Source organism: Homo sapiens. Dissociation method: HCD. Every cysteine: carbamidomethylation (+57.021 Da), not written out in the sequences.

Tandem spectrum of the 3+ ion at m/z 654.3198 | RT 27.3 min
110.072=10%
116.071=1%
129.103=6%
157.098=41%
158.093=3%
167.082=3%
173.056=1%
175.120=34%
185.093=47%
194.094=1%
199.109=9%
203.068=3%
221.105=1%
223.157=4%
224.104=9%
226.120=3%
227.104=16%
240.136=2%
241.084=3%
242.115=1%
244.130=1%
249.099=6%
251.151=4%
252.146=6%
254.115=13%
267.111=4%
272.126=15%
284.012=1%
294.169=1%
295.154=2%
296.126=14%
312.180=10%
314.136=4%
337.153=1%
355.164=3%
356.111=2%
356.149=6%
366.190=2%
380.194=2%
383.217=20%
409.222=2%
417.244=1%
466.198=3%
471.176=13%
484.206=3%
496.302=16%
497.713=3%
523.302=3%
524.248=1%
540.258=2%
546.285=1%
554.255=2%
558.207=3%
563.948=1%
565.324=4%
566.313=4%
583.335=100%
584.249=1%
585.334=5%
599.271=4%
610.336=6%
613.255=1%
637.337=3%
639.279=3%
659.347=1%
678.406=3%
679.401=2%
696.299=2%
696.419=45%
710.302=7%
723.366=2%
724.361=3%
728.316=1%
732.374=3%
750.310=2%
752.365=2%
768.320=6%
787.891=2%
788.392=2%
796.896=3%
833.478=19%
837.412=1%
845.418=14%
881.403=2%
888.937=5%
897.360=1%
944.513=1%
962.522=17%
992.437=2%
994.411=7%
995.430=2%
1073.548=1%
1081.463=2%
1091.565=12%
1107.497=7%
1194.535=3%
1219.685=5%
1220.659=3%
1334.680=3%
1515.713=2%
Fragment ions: y1 +R 175.120, y2 +H 312.180, y3 +A 383.217, y4 +L 496.302, y5 +S 583.335, y6 +I 696.419, y7 +H 833.478, y7++ 417.244, y8 +E 962.522, y9 +E 1091.565, y9++ 546.285, y10++ +K 610.336, y11 +D 1334.680, y12++ +E 732.374, y13++ +E 796.896, y14++ +P 845.418, y14+++ 563.948, y15++ +S 888.937, b2 +SP 185.093, b3 +S 272.126, y1-NH3 158.093, y2-H2O 294.169, y2-NH3 295.154, y3-NH3 366.190, y5-H2O 565.324, y5-NH3 566.313, y6-H2O 678.406, y8-H2O 944.513, y9-H2O 1073.548, y12-H2O++ 723.366, y13-H2O++ 787.891, b2-H2O 167.082, b3-H2O 254.115, a2 157.098, a3 244.130, internal PE-CO 199.109, internal HI-CO 223.157, internal PE 227.104, internal EH-H2O 249.099, internal HI 251.151, internal EH 267.111, internal SPE-H2O 296.126, internal SPE 314.136, internal PEE 356.149, internal EHI 380.194, internal SLAH 409.222, internal PEED 471.176, internal KEEH 524.248, internal PEEDK 599.271, internal PEEDKE 728.316, immonium H 110.072, y13-H2O++ isotope 788.392
Potential peptides:
1. SPSPEEDKEEHISLAHR - secure, 99%
Modifications: none; Mass error: +4.6 ppm; From protein: SH3 domain-containing kinase-binding protein 1 (SH3KBP1, Q96B97); Protein positions: 509-525; Protein's organism: Homo sapiens; Order not fixed by the main ion series: S1-P2